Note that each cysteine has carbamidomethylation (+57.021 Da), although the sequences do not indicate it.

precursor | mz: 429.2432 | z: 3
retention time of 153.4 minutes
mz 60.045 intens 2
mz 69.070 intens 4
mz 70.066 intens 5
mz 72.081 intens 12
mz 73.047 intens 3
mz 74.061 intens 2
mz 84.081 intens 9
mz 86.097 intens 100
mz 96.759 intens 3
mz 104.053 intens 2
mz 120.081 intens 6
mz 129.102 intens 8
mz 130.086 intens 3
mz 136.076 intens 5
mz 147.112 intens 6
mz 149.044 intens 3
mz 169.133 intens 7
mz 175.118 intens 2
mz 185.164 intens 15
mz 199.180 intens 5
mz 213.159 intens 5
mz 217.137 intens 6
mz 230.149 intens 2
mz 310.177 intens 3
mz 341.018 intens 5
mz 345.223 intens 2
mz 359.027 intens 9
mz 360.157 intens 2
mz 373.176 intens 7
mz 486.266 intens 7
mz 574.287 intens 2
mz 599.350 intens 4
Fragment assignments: {"y1 +K": 147.112, "y1++": 74.061, "y2 +Y": 310.177, "y4 +TY": 574.287, "b4": 486.266, "b5 +L": 599.350, "y1-H2O": 129.102, "y1-NH3": 130.086, "imm(K-NH3)": 84.081, "imm(L/I)": 86.097, "imm(Y)": 136.076}
Best hit: RTDLLLTYYK [confident, 99%]
Mods: none
Chemical formula: C60H96N14O17
Calculated monoisotopic mass: 1284.7078 Da
Precursor mass error: -0.0 ppm
Share of listed intensity explained: 58%
Bonds covered: 5 of 9
Protein match: Myb-like domain-containing protein (TRIADDRAFT_51630, B3RK55)
Residues: 77-86
Order not shown by the fragments: R1-L4, T7-Y8

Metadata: organism=Trichoplax sp. H2. Sample details: material: whole animals. Enzymatic digestion was performed using trypsin. Acquired on Q Exactive with HCD.